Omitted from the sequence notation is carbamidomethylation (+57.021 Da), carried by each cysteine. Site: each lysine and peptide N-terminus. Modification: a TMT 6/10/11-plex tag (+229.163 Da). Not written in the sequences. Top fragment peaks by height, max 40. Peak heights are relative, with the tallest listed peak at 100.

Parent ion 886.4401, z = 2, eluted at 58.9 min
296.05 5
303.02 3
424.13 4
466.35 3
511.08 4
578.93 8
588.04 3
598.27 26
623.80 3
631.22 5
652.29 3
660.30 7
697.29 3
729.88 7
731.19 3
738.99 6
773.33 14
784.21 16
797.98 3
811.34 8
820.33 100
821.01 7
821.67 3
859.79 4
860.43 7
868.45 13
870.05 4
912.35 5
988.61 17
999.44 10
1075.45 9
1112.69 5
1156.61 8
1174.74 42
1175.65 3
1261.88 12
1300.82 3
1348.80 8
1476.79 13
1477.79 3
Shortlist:
#1 LEGMLSQSVSSQYN (confidence 0.99)
Mods: only the fixed ones | Calculated monoisotopic mass: 1770.8661 Da | Error: -0.3 ppm | Share of listed intensity explained: 54% | Termini: one end was not made by the enzyme | Order taken from the database: L1-M4, Y13-N14
Fragment annotation:
m/z 1174.74: b9
m/z 598.27: y5
m/z 988.61: b7
m/z 784.21: y7
m/z 773.33: b5
m/z 1476.79: b12
m/z 1261.88: b10
m/z 999.44: y9
m/z 1075.45: b8
m/z 1348.80: b11
m/z 1156.61: b9-H2O
m/z 660.30: b4
m/z 860.43: b6
m/z 296.05: y2
m/z 912.35: y8
m/z 1112.69: y10
m/z 424.13: y3
m/z 511.08: y4
m/z 1175.65: b9 isotope
m/z 1477.79: b12 isotope
m/z 697.29: y6

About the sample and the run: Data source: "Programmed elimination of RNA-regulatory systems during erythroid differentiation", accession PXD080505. Organisms in this study: Homo sapiens and Mus musculus. Proteins were subjected to digestion with trypsin. The fragments were produced by CID. Fragment tolerance: 0.5 m/z.